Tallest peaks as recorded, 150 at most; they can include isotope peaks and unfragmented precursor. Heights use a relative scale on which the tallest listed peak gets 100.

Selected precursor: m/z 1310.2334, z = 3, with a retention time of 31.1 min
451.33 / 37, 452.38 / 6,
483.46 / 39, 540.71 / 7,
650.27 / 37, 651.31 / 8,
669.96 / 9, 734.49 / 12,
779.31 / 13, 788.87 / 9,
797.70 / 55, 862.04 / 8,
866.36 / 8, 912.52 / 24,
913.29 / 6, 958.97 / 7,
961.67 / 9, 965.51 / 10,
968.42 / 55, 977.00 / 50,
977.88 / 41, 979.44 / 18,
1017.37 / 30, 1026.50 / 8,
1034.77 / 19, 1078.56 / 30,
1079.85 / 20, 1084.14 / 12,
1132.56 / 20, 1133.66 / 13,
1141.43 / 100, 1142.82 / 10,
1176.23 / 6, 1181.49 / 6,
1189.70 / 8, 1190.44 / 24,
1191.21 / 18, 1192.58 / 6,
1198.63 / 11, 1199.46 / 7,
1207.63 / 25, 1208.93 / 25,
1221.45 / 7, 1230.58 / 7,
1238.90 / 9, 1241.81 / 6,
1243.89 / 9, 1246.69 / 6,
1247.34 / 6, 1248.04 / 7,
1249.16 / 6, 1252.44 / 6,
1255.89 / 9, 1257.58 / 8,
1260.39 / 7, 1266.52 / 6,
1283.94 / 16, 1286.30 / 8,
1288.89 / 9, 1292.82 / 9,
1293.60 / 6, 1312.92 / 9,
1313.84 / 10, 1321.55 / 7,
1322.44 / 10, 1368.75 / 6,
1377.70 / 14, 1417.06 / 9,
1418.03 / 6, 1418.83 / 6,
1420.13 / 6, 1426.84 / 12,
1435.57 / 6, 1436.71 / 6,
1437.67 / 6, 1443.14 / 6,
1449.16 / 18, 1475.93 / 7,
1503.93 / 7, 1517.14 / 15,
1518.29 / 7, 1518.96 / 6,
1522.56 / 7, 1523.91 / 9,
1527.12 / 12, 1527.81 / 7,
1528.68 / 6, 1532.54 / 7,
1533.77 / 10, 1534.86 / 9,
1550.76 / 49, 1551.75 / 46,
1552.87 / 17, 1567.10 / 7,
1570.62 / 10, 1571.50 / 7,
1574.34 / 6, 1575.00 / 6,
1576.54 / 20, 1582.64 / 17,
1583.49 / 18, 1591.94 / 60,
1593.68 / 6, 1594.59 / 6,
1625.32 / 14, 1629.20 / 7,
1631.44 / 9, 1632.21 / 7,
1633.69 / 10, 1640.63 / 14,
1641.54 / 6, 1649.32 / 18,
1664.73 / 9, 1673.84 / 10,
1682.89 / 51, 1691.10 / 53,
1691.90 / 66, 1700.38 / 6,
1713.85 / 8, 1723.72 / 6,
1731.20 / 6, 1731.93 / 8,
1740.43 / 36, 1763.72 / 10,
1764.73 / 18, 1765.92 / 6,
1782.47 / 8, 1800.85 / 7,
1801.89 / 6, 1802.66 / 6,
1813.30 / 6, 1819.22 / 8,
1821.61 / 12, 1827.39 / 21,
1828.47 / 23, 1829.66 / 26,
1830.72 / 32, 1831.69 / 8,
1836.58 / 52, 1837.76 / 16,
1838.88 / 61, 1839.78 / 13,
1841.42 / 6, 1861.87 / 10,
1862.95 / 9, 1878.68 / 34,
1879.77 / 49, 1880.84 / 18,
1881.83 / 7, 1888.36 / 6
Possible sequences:
1) (tmtpro)-TEDESLVENNDNVDETEGS(ph)EEEDRENDK(tmtpro), 0.85
2) (tmtpro)-TEDESLVENNDNVDET(ph)EGSEEEDRENDK(tmtpro), 0.15
The fragments leave the site open.
Chemical formula: C141[13C]14H245N38[15N]4O74P
Calculated monoisotopic mass: 3927.6788 Da
Mass error: -0.1 ppm
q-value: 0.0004
Protein match: Isoform 2 of Nuclear autoantigenic sperm protein (Nasp, Q99MD9-2)
Marked peaks for the first candidate: 451.33 y1 | 452.38 y1 M+1 | 483.46 y5(2+) | 650.27 b3 | 651.31 b3 M+1 | 669.96 y8(2+) | 734.49 y9(2+) | 779.31 b4 | 862.04 y12-H3PO4(2+) | 866.36 b5 | 912.52 y13-H3PO4(2+) | 965.51 y5 | 977.00 y14-H3PO4(2+) | 979.44 b6 | 1078.56 b7 | 1192.58 y7-NH3 | 1198.63 y18-H3PO4(2+) | 1207.63 b8 | 1426.84 y22-H3PO4(2+) | 1550.76 b11 | 1551.75 b11 M+1 | 1593.68 y11-H3PO4 | 1594.59 y11-H3PO4 M+1 | 1625.32 b25(2+) | 1664.73 b12 | 1691.10 b27-H3PO4(2+) | 1691.90 y11 | 1763.72 b13

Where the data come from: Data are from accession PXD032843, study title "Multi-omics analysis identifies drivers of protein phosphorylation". In terms of species, the sample is from Mus musculus. Recorded for this sample: strain: Collaborative Cross strains (mixed in multiplex); material: kidney; treatment: fasted 6 hours; extract: Fe-NTA phosphopeptide enrichment; multiplexed samples: male and female mice of 58 Collaborative Cross strains plus pooled reference. The protease here was trypsin. Fragmentation method: CID. Fragment masses are of low resolution, good to about 0.5 m/z.